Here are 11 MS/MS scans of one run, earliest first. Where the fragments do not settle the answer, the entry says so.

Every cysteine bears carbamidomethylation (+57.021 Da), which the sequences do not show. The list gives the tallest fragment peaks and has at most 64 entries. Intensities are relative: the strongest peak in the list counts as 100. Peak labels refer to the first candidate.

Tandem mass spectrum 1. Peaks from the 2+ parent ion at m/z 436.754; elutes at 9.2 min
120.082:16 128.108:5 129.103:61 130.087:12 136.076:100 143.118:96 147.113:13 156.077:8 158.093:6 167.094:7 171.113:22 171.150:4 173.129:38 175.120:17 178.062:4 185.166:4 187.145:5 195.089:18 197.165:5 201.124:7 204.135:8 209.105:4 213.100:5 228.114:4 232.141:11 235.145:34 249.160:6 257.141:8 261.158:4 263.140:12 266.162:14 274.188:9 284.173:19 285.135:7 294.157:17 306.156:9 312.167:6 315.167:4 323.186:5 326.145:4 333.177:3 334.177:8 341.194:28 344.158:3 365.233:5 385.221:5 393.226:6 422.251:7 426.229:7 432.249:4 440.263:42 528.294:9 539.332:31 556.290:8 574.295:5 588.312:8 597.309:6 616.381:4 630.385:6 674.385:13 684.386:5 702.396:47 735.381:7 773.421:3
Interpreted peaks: {"y1": 147.113, "y2": 284.173, "y3": 341.194, "y4": 440.263, "y5": 539.332, "y6": 702.396, "b2": 171.113, "b3": 334.177, "y1-H2O": 129.103, "y1-NH3": 130.087, "y2-H2O": 266.162, "y3-H2O": 323.186, "y4-H2O": 422.251, "a2": 143.118, "internal GH-CO": 167.094, "internal GH": 195.089, "internal VY-CO": 235.145, "internal VY": 263.140, "internal VGH": 294.157, "internal VVGH": 393.226, "imm Y": 136.076}
Likeliest peptide: AVYVVGHK (confidence 98%)
Molecular formula: C41H65N11O10

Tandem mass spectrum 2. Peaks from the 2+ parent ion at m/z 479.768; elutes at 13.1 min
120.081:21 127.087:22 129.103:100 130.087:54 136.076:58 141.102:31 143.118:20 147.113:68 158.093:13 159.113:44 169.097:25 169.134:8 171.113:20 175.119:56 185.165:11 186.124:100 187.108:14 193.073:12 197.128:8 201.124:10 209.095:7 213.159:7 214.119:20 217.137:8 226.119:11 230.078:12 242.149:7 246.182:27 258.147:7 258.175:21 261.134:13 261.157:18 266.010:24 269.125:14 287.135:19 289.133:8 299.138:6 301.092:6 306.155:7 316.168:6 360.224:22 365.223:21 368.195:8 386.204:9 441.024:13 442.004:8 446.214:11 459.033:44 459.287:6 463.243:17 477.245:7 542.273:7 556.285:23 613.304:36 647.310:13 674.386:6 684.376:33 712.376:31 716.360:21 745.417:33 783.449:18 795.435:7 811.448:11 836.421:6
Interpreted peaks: {"y1": 147.113, "y2": 261.157, "y3": 360.224, "y6": 674.386, "y7": 745.417, "b2": 214.119, "y1-H2O": 129.103, "y1-NH3": 130.087, "a2": 186.124, "internal ANT-H2O": 269.125, "internal ANT": 287.135, "internal VANT": 386.204}
Likeliest peptide: NVANTVVNK (confidence 90%)
Molecular formula: C40H71N13O14

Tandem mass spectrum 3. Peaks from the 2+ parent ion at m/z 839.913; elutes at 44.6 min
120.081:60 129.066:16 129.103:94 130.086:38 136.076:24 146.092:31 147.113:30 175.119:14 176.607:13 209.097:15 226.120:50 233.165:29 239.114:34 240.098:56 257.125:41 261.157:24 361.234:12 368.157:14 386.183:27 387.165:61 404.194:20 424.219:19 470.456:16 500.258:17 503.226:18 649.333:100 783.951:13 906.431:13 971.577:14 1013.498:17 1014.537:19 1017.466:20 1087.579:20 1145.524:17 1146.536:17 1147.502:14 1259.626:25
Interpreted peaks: {"y1": 147.113, "y2": 261.157, "y3": 424.219, "y5": 649.333, "y7": 906.431, "b2": 257.125, "b3": 404.194, "y1-H2O": 129.103, "y1-NH3": 130.086, "y8-NH3": 1017.466, "y9-NH3": 1145.524, "b2-H2O": 239.114, "b2-NH3": 240.098, "b3-H2O": 386.183, "b3-NH3": 387.165, "b4-NH3": 500.258, "internal PQ": 226.120, "internal PQYN": 503.226, "imm F": 120.081, "imm Y": 136.076, "y9-NH3 isotope": 1146.536}
Likeliest peptide: QQFIQQQEPQYNK (confidence 99%)
Molecular formula: C74H111N21O24

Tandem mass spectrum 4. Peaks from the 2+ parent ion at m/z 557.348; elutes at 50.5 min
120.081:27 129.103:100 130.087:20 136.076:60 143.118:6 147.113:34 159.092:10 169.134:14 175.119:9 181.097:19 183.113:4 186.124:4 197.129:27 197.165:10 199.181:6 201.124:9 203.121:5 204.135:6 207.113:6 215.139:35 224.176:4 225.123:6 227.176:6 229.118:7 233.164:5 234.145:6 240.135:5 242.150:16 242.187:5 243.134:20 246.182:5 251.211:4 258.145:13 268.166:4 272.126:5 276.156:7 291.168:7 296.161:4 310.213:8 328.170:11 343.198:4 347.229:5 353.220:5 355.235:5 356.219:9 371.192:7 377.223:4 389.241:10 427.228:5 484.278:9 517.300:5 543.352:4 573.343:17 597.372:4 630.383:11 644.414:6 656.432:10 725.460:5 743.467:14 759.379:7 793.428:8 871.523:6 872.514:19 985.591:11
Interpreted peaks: {"y1": 147.113, "y3": 389.241, "y4": 517.300, "y7": 872.514, "y8": 985.591, "b2": 242.187, "b6": 725.460, "y1-H2O": 129.103, "y1-NH3": 130.087, "b2-H2O": 224.176}
Likeliest peptide: KLIIEQELK (confidence 65%); else KLIIEQLEK (confidence 10%)

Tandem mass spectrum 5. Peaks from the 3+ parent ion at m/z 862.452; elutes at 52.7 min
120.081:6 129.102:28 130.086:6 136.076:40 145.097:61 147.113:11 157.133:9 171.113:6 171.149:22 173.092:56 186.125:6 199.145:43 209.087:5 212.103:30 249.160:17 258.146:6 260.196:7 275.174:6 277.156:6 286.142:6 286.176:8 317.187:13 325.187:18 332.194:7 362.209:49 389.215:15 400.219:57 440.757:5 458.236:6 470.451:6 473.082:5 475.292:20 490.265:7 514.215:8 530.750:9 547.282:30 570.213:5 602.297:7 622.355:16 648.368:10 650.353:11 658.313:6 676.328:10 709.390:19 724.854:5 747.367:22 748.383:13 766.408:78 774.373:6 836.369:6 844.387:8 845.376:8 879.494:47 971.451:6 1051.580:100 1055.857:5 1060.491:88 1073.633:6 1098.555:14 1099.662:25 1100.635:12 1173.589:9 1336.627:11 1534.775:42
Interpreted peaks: -
Likeliest peptide: no confident match

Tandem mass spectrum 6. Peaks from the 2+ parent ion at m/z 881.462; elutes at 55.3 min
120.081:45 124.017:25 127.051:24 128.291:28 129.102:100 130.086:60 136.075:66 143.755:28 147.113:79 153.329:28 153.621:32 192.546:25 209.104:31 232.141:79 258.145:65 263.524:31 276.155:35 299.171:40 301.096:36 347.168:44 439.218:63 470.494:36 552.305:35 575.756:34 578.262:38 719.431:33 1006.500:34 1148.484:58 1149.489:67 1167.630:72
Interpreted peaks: {"y1": 147.113, "y2": 276.155, "y3": 439.218, "y4": 552.305, "y9": 1167.630, "y1-H2O": 129.102, "y1-NH3": 130.086, "y2-H2O": 258.145, "imm Y": 136.075}
Likeliest peptide: KSHQNPYIIELYEK (confidence 90%)
Molecular formula: C81H124N20O24

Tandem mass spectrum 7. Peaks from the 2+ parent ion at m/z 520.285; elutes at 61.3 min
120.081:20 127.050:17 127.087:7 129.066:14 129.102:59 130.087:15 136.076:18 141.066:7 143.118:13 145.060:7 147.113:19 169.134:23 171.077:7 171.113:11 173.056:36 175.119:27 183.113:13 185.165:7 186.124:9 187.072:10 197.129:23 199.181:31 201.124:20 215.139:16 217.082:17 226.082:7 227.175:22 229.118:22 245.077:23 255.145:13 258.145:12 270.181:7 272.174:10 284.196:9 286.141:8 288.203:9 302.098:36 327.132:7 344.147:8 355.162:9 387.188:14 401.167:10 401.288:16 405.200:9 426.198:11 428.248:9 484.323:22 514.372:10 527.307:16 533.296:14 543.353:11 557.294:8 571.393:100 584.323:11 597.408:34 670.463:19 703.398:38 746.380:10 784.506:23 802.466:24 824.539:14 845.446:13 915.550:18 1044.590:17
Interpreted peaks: -
Likeliest peptide: not identified

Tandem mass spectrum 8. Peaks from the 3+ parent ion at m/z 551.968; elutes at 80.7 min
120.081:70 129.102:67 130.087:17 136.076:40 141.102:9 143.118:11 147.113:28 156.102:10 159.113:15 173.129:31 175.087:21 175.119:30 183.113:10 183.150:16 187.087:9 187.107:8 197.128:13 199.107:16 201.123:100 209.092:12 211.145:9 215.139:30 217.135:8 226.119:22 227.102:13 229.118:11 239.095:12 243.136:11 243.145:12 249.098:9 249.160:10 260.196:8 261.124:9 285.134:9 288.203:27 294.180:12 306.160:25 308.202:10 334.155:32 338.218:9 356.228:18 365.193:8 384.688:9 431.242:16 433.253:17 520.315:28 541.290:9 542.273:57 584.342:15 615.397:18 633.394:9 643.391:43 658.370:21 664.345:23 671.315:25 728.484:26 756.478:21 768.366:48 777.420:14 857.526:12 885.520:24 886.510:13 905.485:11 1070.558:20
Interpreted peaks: {"y1": 147.113, "y2": 294.180, "y3": 431.242, "y5": 658.370, "y9": 1070.558, "b2": 229.118, "b5": 584.342, "y1-H2O": 129.102, "y1-NH3": 130.087, "y4-H2O": 541.290, "y4-NH3": 542.273, "a2": 201.123, "internal INK": 356.228, "internal VQH": 365.193, "imm F": 120.081}
Likeliest peptide: DINKLPSDIVQHFK (confidence 85%)
Molecular formula: C75H120N20O22

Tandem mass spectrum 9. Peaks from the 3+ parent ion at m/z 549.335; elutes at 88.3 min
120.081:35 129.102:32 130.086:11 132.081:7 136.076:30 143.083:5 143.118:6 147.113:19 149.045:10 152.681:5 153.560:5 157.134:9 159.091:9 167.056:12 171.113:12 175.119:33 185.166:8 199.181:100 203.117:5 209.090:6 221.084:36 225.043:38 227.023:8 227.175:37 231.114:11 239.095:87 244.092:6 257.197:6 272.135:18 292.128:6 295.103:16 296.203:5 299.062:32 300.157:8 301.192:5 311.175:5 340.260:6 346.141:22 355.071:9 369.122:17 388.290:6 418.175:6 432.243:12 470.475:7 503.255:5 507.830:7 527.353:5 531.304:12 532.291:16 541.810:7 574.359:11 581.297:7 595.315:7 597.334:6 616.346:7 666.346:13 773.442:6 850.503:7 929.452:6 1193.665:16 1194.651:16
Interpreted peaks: {"y1": 147.113, "y3": 388.290, "y5": 574.359, "y7": 850.503, "y11": 1193.665, "y11^2": 597.334, "b2": 227.175, "b3": 340.260, "y1-H2O": 129.102, "y1-NH3": 130.086, "y2-H2O": 257.197, "y9-H2O^2": 531.304, "a2": 199.181, "internal LGE": 300.157, "imm Y": 136.076}
Likeliest peptide: IILIGGTQYLGEIKK (confidence 90%)
Molecular formula: C77H132N18O21

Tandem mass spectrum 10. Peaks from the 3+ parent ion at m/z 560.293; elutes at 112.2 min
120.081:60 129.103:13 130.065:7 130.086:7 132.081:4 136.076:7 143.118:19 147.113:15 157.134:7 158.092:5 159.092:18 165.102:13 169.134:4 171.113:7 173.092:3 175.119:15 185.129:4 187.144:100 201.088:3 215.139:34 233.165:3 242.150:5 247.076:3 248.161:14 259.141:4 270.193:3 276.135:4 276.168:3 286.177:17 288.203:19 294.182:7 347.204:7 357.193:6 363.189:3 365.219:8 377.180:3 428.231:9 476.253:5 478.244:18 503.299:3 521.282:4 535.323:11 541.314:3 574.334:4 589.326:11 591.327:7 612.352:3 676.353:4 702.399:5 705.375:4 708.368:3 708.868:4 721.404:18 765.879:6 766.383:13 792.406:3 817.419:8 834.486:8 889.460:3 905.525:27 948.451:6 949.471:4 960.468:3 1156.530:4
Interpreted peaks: {"y1": 175.119, "y4": 503.299, "y5": 574.334, "y6": 705.375, "y7": 792.406, "y8": 889.460, "y1-NH3": 158.092, "a2": 233.165, "imm F": 120.081, "imm W": 159.092}
Likeliest peptide: LFETLWPSMAISQR (confidence 80%)
Likely also present: TLALWGLAFK/2 at m/z 560.33, with y1 147.113, b2 215.139, b3 286.177, y2 294.182, y3 365.219, y5 535.323, y6 721.404, y7 834.486, y8 905.525

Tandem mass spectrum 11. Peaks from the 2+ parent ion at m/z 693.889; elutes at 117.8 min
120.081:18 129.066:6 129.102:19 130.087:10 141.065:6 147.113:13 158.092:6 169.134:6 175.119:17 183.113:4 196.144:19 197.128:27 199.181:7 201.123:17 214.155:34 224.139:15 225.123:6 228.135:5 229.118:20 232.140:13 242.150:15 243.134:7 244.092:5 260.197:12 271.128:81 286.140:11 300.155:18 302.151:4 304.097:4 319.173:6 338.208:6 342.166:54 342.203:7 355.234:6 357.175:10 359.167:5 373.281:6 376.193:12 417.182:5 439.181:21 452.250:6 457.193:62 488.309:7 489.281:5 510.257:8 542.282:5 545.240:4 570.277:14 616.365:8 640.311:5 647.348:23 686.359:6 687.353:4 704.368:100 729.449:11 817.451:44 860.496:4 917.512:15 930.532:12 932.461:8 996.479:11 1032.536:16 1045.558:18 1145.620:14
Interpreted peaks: {"y1": 147.113, "y2": 260.197, "y3": 373.281, "y4": 488.309, "y5": 616.365, "y6": 729.449, "y7": 860.496, "y8": 917.512, "b2": 243.134, "y1-H2O": 129.102, "y1-NH3": 130.087, "b2-H2O": 225.123, "b3-H2O": 338.208, "b4-H2O": 452.250, "b5-NH3": 510.257, "b6-H2O": 640.311, "b9-H2O": 996.479}
Likeliest peptide: ELLNGMLQDILK (confidence 90%)
Molecular formula: C61H107N15O19S

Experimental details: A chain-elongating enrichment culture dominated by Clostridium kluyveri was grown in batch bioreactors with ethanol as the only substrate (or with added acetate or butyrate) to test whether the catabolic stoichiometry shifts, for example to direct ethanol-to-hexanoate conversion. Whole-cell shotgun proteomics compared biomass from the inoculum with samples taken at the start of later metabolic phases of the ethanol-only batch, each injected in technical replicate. Cell pellets lysed by bead beating in TEAB/NaDOC/B-PER, TCA precipitation, reduction, alkylation, trypsin digestion, HLB SPE; nanoLC C18 (EASY-nLC 1200) with Q Exactive Plus Orbitrap, DDA top 10, label-free quantification. Recorded for this sample: organism: Clostridium kluyveri-dominated enrichment culture; material: cell pellet; medium: mineral medium. Proteins were cut into peptides with trypsin. The spectra were recorded with HCD fragmentation.